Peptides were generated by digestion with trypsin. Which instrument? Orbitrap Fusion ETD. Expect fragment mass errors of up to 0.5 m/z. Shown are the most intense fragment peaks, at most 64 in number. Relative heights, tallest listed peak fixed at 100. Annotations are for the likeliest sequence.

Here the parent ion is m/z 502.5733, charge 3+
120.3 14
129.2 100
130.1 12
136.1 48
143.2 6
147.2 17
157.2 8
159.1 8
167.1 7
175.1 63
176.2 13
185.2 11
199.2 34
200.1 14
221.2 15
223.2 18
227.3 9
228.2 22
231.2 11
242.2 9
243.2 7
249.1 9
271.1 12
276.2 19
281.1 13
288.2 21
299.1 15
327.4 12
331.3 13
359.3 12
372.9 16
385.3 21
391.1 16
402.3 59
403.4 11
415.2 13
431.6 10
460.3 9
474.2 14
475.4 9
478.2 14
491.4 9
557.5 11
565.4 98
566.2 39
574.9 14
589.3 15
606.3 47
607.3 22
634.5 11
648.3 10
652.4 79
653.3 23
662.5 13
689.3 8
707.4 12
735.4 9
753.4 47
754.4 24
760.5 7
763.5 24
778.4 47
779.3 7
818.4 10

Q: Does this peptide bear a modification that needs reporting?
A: The answer is yes: oxidation on M6.

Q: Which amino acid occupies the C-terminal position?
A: R, that is, arginine.

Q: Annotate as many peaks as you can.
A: 136.1: immonium Y | 157.2: y1-H2O | 175.1: y1 | 276.2: b2 | 288.2: y2 | 402.3: y3 | 403.4: y3 13C | 474.2: b4-NH3 | 491.4: b4 | 565.4: y4 | 566.2: y4 13C | 589.3: b5-NH3 | 606.3: b5 | 607.3: b5 13C | 652.4: y5 | 653.3: y5 13C | 689.3: y11^2+ | 735.4: b6-H2O or y6-H2O | 753.4: b6 or y6

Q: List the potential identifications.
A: KFTNDM[Oxidation]TSYNLR - 0.99